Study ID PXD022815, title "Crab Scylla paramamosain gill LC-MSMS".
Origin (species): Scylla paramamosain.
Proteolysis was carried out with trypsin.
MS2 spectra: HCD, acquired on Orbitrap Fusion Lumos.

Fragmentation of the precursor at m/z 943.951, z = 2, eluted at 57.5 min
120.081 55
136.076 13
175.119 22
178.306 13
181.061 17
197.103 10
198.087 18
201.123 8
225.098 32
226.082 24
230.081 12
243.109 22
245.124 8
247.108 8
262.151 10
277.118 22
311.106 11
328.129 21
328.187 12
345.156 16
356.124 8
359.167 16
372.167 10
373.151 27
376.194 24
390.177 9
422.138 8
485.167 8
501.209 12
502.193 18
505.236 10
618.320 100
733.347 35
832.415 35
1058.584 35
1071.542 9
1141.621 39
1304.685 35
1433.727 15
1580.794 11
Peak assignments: y1 = 175.12; y2 = 262.15; y3 = 376.19; y4 = 505.24; y5 = 618.32; y6 = 733.35; y7 = 832.42; y9 = 1058.58; b2 = 243.11; b3 = 390.18; y2-NH3 = 245.12; y3-NH3 = 359.17; y10-CH4SO = 1141.62; y11-CH4SO = 1304.69; y12-CH4SO = 1433.73; y13-CH4SO = 1580.79; b2-H2O = 225.10; b2-NH3 = 226.08; b3-H2O = 372.17; b3-NH3 = 373.15; b4-H2O = 501.21; b4-NH3 = 502.19; int(FE) = 277.12; int(YM(+15.99)) = 311.11; int(LVD) = 328.19; immonium F = 120.08; immonium Y = 136.08
Suggested sequence: QNFEYM(+15.99)LLVDLENSR
ID confidence: 0.99
Mods: oxidation on M6
Theoretical neutral mass: 1885.8880 Da
Matched intensity: 81%
Cleavages seen: 10 of 14
Measured neutral mass: 1885.887 Da
Termini: one end was not made by the enzyme
Order not shown by the fragments: Q1-N2, E4-M6